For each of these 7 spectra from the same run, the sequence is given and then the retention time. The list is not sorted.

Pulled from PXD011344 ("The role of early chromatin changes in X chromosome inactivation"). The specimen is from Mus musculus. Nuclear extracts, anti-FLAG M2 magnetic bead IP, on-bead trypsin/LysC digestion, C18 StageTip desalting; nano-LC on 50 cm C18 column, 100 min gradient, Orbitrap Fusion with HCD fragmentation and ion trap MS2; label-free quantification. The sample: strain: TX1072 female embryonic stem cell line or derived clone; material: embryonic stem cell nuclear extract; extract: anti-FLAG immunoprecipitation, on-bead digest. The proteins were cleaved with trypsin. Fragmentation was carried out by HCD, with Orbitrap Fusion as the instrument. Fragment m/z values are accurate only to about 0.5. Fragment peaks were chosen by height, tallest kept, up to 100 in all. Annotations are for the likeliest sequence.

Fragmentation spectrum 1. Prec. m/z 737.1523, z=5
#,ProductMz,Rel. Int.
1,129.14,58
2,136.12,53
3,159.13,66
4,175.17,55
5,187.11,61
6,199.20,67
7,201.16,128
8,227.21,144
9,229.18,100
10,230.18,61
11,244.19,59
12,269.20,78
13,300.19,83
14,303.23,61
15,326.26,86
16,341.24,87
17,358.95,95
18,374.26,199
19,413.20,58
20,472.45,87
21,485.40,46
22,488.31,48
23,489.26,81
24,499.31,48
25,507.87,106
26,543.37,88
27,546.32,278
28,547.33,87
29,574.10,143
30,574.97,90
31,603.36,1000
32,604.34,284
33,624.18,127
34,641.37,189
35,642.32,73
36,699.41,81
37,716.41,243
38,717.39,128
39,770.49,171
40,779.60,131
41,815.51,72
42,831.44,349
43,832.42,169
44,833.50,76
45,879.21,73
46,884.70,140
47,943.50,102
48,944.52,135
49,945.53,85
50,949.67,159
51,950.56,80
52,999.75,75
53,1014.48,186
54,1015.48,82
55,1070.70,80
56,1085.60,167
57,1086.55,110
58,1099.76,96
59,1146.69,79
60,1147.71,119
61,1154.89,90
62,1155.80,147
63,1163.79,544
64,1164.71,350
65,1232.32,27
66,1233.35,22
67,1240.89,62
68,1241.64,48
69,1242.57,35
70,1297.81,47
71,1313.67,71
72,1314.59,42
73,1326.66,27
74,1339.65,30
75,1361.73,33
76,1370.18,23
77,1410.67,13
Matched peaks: a2 = 159.13 | y1 = 175.17 | b2 = 187.11 | b3 = 300.19 | y3 = 303.23 | y8^2 = 358.95 | y4 = 374.26 | b4-H2O = 413.20 | b8^2 = 472.45 | y5 = 489.26 | b9^2 = 507.87 | b10^2 = 543.37 | y6 = 546.32 | y6+i = 547.33 | y7 = 603.36 | y7+i = 604.34 | y8-NH3 = 699.41 | y8 = 716.41 | y8+i = 717.39 | b7 = 815.51 | y9 = 831.44 | y9+i = 832.42 | b8 = 943.50 | y10 = 944.52 | y10+i = 945.53 | b18^2 = 949.67 | y21^2 = 999.75 | b9 or y11-NH3 = 1014.48 | b10 = 1085.60 | b10+i = 1086.55 | b22^2 = 1163.79 | b24^2 = 1240.89 | y14-H2O = 1241.64 | b25^2 = 1297.81 | b12 = 1313.67 | b12+i = 1314.59 | y15-NH3 = 1339.65 | b13-NH3 = 1410.67
Assignment: ADLMDRLQAALDNEAGGRPAMEPGNGSLDLGGDAAGR
Conf.: very high, 99%
Eluted at 85.2 min

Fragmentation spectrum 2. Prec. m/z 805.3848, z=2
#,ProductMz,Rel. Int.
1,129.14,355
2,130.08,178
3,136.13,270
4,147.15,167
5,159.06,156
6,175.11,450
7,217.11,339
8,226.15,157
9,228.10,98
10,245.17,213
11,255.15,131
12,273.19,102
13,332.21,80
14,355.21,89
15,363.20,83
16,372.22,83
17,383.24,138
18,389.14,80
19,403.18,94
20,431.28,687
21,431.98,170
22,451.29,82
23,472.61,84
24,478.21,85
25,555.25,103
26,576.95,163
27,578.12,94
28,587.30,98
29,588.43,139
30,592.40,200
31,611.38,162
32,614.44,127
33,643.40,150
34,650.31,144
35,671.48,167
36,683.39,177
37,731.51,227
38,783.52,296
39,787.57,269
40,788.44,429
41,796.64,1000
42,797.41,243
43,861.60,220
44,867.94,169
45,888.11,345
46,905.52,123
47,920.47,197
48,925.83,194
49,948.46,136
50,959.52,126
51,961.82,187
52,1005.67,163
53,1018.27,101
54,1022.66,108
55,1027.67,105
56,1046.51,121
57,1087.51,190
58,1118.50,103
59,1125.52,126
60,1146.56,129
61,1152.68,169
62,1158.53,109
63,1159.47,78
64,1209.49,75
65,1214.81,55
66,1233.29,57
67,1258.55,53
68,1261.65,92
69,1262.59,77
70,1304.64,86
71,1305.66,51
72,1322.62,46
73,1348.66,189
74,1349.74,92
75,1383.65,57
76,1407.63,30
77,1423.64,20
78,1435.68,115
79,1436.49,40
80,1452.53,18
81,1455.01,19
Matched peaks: y1 = 175.11 | a2 = 217.11 | b2 = 245.17 | b3 = 332.21 | y3 = 363.20 | y7^2 = 431.28 | a5 = 478.21 | y11^2 = 588.43 | y5 = 592.40 | y13^2 = 683.39 | precursor-H2O^2 = 796.64 | y7 = 861.60 | b9 = 905.52 | y8-NH3 = 959.52 | y10-NH3 = 1087.51 | b11 = 1146.56 | y11-NH3 = 1158.53 | y11-NH3+i = 1159.47 | y12-NH3 = 1261.65 | y12-NH3+i = 1262.59 | b13 = 1304.64 | b13+i = 1305.66 | y13-NH3 = 1348.66 | y13-NH3+i = 1349.74 | a14 = 1407.63 | b14 = 1435.68 | b14+i = 1436.49
Assignment: MLSCAGADRLQTGMR
Conf.: very high, 99%
Eluted at 30.8 min

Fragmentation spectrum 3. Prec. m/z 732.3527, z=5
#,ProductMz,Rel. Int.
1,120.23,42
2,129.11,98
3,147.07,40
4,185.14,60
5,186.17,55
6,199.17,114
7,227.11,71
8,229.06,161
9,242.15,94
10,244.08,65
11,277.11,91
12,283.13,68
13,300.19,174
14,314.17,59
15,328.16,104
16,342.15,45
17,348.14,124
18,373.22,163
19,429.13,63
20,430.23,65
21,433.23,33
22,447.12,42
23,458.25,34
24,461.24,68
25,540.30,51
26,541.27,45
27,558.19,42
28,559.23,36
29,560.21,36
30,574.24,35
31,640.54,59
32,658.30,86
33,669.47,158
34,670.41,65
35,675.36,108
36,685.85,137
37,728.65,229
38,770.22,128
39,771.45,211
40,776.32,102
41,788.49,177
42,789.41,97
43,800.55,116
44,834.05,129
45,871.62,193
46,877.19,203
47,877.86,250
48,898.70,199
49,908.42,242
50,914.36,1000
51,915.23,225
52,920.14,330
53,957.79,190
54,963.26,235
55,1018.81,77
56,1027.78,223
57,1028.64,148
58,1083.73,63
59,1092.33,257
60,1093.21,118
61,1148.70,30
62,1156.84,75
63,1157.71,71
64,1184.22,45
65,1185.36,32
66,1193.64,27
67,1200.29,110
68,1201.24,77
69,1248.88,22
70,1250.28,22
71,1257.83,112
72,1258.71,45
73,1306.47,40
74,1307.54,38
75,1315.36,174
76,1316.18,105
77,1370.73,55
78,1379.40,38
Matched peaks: immonium F = 120.23 | y1-H2O = 129.11 | y1 = 147.07 | b3 = 229.06 | a4 = 300.19 | b4 = 328.16 | y3 = 373.22 | b5-NH3 = 458.25 | y11^2 = 640.54 | b7-NH3 = 658.30 | y6 = 669.47 | y6+i = 670.41 | b7 = 675.36 | b8-NH3 or y19^3 = 771.45 | b8 = 788.49 | b8+i = 789.41 | y20^3 = 800.55 | y14^2 = 834.05 | y22^3 = 877.19 | y15^2 = 898.70 | y23^3 = 920.14 | y24^3 = 957.79 | y16^2 = 963.26 | y17^2 = 1027.78 | y18^2 = 1092.33 | y10-NH3 = 1148.70 | y19^2 = 1156.84 | y20^2 = 1200.29 | y21^2 = 1257.83 | y22^2 = 1315.36 | y23^2 = 1379.40
Assignment: GGNVFEALIQDDSEEEEEEEENRVLKPAKPEK
Conf.: very high, 99%
Eluted at 60.5 min

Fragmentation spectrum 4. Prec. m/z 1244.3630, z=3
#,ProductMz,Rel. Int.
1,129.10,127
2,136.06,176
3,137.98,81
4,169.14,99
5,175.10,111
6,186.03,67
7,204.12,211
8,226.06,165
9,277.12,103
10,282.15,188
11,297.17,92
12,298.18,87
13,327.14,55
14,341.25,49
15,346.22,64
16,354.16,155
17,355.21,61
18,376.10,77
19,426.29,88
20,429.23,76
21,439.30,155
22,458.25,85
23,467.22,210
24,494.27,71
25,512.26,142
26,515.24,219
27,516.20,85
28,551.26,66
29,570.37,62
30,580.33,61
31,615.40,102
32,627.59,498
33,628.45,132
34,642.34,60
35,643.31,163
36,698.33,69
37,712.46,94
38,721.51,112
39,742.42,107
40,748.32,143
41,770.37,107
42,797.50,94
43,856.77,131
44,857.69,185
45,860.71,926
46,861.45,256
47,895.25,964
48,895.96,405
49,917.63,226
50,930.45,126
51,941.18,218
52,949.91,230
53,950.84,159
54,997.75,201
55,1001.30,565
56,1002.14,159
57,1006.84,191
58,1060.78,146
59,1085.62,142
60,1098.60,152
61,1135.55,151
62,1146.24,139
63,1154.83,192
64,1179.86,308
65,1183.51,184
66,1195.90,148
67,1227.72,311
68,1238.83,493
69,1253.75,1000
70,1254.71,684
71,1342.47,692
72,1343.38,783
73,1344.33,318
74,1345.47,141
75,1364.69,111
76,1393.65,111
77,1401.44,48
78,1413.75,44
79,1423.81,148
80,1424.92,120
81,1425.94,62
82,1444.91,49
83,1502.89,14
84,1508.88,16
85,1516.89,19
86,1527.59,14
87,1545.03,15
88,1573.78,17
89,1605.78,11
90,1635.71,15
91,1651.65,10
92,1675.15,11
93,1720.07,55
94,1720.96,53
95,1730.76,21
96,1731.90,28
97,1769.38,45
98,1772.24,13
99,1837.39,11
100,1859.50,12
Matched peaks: y1 = 175.10 | b3-H2O = 282.15 | b4 = 429.23 | y4 = 458.25 | b5-H2O = 512.26 | y5 = 515.24 | y5+i = 516.20 | y12^2 = 627.59 | y6 or b6 = 643.31 | y14^2 or b7-H2O = 712.46 | y7 = 742.42 | y17^2 = 860.71 | b9 = 930.45 | b19-H2O^2 = 941.18 | b19^2 = 949.91 | b20-H2O^2 = 997.75 | y20^2 or y30^3 = 1001.30 | b20^2 = 1006.84 | b23^2 = 1154.83 | b24^2 = 1183.51 | y12 = 1253.75 | y12+i = 1254.71 | y28^2 = 1401.44 | y14 = 1423.81 | y14+i = 1424.92 | b14 = 1444.91 | y17 = 1720.07 | y17+i = 1720.96 | b17 = 1730.76
Assignment: ISVETISSLRGSITQGTPALPQAGIPTEALVKGPVSR
Conf.: very high, 99%
Eluted at 81.8 min

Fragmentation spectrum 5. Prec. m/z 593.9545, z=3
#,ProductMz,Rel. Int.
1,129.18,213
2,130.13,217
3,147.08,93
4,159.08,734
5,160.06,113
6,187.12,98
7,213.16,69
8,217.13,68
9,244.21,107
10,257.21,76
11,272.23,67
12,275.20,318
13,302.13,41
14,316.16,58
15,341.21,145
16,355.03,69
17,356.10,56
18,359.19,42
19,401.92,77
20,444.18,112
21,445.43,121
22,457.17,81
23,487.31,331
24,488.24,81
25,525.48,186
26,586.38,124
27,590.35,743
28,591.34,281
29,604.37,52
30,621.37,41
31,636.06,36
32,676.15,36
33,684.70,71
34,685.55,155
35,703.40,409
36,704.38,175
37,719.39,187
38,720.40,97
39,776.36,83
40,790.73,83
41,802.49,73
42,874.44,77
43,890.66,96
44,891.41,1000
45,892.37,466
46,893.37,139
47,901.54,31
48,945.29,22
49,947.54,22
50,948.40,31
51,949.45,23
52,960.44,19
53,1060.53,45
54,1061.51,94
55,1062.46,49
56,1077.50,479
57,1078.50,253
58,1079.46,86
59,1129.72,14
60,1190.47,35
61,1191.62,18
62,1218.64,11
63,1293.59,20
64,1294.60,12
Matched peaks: y1-H2O or y2-H2O^2 = 129.18 | y1-NH3 = 130.13 | y1 = 147.08 | immonium W = 159.08 | y4^2 or b2-H2O = 244.21 | y2-H2O = 257.21 | y2 = 275.20 | y7^2 = 445.43 | y4 = 487.31 | y4+i = 488.24 | b5-H2O = 586.38 | y5 = 590.35 | y5+i = 591.34 | b5 = 604.37 | y6 = 703.40 | y6+i = 704.38 | b6 = 719.39 | b6+i = 720.40 | b7 = 776.36 | b8-NH3 = 874.44 | b8 = 891.41 | b8+i = 892.37 | b9-NH3 = 1060.53 | y9 = 1061.51 | y9+i = 1062.46 | b9 = 1077.50 | b9+i = 1078.50 | b10 = 1190.47 | b10+i = 1191.62 | b11 = 1293.59 | b11+i = 1294.60
Assignment: NFRVSDGDWICPDKK
Conf.: very high, 99%
Eluted at 35.0 min

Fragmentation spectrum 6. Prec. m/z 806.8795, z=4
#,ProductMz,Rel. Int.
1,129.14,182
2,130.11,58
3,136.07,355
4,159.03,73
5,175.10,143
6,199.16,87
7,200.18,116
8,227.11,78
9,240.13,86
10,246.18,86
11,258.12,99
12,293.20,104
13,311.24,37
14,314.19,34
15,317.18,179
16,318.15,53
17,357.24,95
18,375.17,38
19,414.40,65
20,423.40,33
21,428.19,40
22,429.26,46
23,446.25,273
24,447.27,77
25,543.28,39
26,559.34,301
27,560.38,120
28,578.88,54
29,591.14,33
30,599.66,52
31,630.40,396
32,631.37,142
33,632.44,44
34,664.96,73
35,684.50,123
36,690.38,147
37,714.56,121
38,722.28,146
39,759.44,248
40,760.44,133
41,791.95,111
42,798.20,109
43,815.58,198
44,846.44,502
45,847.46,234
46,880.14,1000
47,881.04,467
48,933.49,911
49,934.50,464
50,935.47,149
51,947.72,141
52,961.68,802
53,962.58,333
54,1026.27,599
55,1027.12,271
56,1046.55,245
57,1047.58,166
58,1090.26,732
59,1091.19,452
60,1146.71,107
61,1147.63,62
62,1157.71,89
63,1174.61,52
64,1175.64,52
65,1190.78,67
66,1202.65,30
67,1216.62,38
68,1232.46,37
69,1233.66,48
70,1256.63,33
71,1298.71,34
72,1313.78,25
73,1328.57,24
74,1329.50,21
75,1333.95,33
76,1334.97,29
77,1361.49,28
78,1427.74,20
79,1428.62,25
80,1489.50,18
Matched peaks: immonium Y = 136.07 | y3^2 = 159.03 | y1 = 175.10 | b2 = 200.18 | y2 = 246.18 | y3 = 317.18 | b4 = 414.40 | y4-H2O = 428.19 | y4-NH3 = 429.26 | y4 = 446.25 | y4+i = 447.27 | b5 = 543.28 | y5 = 559.34 | y5+i = 560.38 | y6 = 630.40 | y6+i = 631.37 | b12^2 = 664.96 | b18^3 = 684.50 | b6 = 690.38 | b13^2 = 714.56 | y7 = 759.44 | y7+i = 760.44 | y14^2 = 798.20 | b15^2 = 815.58 | y8 = 846.44 | y8+i = 847.46 | b16^2 = 880.14 | y9 = 933.49 | y9+i = 934.50 | b17^2 = 961.68 | b18^2 = 1026.27 | y10 = 1046.55 | y10+i = 1047.58 | b19^2 = 1090.26 | b20^2 = 1146.71 | y11 = 1174.61 | b22^2 = 1233.66 | b12 = 1328.57 | b12+i = 1329.50 | b13 = 1427.74
Assignment: AKVDEFPLCGHMVSDEYEQLSSEALEAAR
Conf.: very high, 99%
Eluted at 84.2 min

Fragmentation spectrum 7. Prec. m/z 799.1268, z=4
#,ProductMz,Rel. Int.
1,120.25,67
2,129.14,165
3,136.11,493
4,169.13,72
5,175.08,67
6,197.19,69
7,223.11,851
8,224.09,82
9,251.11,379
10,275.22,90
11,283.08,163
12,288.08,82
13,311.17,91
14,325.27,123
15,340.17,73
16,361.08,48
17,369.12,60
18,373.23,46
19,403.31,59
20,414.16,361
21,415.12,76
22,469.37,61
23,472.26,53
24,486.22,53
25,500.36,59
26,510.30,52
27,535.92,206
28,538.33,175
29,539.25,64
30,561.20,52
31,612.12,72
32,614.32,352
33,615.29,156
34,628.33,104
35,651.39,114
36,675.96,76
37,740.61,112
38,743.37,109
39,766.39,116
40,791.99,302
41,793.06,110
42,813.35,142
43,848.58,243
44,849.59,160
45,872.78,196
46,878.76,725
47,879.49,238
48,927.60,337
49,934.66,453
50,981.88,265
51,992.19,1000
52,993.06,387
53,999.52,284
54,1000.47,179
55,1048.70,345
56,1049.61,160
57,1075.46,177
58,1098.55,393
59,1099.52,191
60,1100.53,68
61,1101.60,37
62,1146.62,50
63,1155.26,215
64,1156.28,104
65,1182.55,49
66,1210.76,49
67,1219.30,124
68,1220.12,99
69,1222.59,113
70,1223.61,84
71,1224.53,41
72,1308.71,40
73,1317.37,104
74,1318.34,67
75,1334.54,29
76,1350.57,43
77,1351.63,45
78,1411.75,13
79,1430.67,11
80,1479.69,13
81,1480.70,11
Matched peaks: y1-H2O = 129.14 | immonium Y = 136.11 | a2 = 223.11 | b2 = 251.11 | y2 = 275.22 | y3 = 403.31 | b3 = 414.16 | b3+i = 415.12 | y9^2 = 538.33 | b4 = 561.20 | y5 = 614.32 | y5+i = 615.29 | y11^2 = 675.96 | y6 = 743.37 | y13^2 = 791.99 | y21^3 = 813.35 | y14^2 = 848.58 | y23^3 = 878.76 | y24^3 = 927.60 | y16^2 = 934.66 | y25^3 = 981.88 | y17^2 = 992.19 | b8 = 999.52 | b8+i = 1000.47 | y18^2 = 1048.70 | y9 = 1075.46 | b9 = 1098.55 | b9+i = 1099.52 | y20^2 = 1155.26 | y21^2 = 1219.30 | y10 = 1222.59 | y10+i = 1223.61 | y23^2 = 1317.37 | y11 = 1350.57 | y11+i = 1351.63 | y12 = 1479.69
Assignment: SYYFPVKNVIDGDLCEQFNSMEPNKQK
Conf.: very high, 99%
Eluted at 77.4 min